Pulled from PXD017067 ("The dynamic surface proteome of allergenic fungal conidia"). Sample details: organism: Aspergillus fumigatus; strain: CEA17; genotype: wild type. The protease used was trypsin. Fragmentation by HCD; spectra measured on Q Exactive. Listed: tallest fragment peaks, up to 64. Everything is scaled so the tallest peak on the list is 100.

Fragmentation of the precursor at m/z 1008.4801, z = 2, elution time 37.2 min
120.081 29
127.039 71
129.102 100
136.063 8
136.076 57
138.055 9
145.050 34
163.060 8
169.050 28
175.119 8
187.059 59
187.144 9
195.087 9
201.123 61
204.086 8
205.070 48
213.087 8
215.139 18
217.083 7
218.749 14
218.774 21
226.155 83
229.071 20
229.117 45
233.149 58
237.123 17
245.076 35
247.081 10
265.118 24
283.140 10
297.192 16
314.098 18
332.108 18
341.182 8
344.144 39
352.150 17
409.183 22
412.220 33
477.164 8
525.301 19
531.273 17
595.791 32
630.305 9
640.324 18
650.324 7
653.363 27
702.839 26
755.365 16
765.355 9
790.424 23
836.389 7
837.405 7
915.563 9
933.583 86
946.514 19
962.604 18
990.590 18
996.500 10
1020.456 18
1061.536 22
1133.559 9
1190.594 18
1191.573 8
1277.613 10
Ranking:
1) VEDPKADLQHGVDESYTL (99%)
Chemical formula: C87H134N22O33; Precursor error: -1.3 ppm; From protein: Beta-hexosaminidase (AFUA_8G05020, Q4WCB5)
Ions assigned: y(2) = 233.149, y(9) = 1020.456, b(2) = 229.117, b(3) = 344.144, b(6) = 640.324, b(7) = 755.365, b(9) = 996.500, b(10) = 1133.559, b(11) = 1190.594, b(11)^2 = 595.791, b(13)^2 = 702.839, y(2)-H2O = 215.139, a(2) = 201.123, internal PKA = 297.192, internal DES-H2O = 314.098, internal DES = 332.108, internal DPK = 341.182, internal SYT = 352.150, internal HGVD = 409.183, internal DPKA = 412.220, internal PKADL = 525.301, internal PKADLQ = 653.363, immonium Y = 136.076